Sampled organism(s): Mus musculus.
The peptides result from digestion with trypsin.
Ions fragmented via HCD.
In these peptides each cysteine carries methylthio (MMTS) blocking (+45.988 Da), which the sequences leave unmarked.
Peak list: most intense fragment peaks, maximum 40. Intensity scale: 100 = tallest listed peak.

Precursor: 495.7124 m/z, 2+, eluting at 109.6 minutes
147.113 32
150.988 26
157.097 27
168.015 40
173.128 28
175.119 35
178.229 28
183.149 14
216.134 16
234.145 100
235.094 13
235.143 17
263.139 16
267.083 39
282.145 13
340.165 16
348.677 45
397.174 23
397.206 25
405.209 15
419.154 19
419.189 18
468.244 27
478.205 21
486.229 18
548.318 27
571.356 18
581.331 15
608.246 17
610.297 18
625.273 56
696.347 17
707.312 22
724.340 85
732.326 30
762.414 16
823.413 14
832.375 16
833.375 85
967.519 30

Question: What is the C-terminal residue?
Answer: That is cysteine (C).

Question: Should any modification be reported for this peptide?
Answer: No.

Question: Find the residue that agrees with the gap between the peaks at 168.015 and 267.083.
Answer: A gap of 99.068 fits valine (V), residue mass 99.068.

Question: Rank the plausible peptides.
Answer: NPEHFVVC [95%]

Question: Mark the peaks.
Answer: y1 at 168.015, y2 at 267.083, b4 at 478.205, b5-NH3 at 608.246, int PEHFV at 610.297, b5 at 625.273, a6 at 696.347, b6-NH3 at 707.312, b6 at 724.340, b7 at 823.413

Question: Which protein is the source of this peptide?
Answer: WD40 repeat-containing protein SMU1 (Smu1, Q3UKJ7), residues 409 to 416.

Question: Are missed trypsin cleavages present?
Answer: Count: 0.

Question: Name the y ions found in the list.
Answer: y1 and y2.

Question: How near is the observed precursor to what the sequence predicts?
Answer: The calculated m/z comes out at 495.7122, for an error of +0.3 ppm.